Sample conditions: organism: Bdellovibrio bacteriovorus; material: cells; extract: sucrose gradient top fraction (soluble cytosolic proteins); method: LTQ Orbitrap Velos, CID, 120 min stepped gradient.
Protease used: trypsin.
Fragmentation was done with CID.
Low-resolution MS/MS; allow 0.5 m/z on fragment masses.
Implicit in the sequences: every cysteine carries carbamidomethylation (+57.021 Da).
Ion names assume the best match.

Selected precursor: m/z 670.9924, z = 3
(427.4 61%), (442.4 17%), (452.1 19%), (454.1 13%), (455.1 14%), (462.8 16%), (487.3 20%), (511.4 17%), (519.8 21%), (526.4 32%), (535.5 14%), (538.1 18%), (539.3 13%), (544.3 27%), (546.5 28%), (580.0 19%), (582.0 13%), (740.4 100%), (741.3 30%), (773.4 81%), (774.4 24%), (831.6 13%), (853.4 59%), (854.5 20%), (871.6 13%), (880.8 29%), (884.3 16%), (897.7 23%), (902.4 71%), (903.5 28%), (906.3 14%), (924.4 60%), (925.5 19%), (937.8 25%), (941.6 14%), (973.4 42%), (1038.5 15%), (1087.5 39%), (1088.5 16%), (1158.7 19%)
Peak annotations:
| m/z | ion |
|---|---|
| 773.4 | y7 |
| 902.4 | y8 +E |
| 973.4 | y9 +A |
| 487.3 | y9^2 |
| 1087.5 | y10 +N |
| 544.3 | y10^2 |
| 1158.7 | y11 +A |
| 580.0 | y11^2 |
| 880.8 | y17^2 |
| 937.8 | y18^2 +N |
| 452.1 | b4 |
| 740.4 | b7 +SSN |
| 853.4 | b8 +I |
| 427.4 | b8^2 |
| 924.4 | b9 +A |
| 1038.5 | b10 +N |
| 519.8 | b10^2 |
| 897.7 | b17^2 |
| 871.6 | y17-H2O^2 |
| 546.5 | b11-H2O^2 |
| 462.8 | b9^2 or y13^3 |
| 741.3 | b7 13C |
| 774.4 | y7 13C |
| 854.5 | b8 13C |
| 903.5 | y8 13C |
| 925.5 | b9 13C |
| 1088.5 | y10 13C |
Potential peptides:
1. HNVTSSNIANAETPGYHAK (0.99)
Chemical formula: C85H131N27O30; Error: -0.1 ppm; Bonds covered: 10 of 18; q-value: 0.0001; Taxon: Bdellovibrio bacteriovorus; Observed mass: 2009.955 Da